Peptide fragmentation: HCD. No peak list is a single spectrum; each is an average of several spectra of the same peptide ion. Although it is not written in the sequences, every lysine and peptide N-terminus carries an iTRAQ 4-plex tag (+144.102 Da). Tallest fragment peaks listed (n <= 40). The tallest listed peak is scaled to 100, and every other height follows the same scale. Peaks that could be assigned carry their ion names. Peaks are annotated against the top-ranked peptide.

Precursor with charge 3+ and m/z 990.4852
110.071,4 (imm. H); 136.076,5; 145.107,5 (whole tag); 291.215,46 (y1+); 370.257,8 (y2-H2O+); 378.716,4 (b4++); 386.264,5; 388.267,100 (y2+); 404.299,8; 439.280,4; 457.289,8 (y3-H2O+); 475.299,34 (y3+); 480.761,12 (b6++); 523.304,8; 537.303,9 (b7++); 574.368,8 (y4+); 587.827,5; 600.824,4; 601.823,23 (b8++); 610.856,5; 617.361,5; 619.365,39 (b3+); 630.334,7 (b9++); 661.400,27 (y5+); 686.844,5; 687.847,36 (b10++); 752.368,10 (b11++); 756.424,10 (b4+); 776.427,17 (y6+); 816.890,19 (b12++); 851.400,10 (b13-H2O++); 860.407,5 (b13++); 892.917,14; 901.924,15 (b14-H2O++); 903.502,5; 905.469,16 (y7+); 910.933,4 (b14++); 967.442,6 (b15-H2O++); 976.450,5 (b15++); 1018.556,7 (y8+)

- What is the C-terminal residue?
  Lysine, K.

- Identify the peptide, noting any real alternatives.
  1. SKDHFGLEGDEESTMLEDSVSPK: 99%

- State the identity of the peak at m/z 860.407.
  mz=860.407; ion=b13++; description=the first 13 residues (SKDHFGLEGDEES), charge 2+

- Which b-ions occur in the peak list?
  b3, b4, b6, b7, b8, b9, b10, b11, b12, b13, b14 and b15.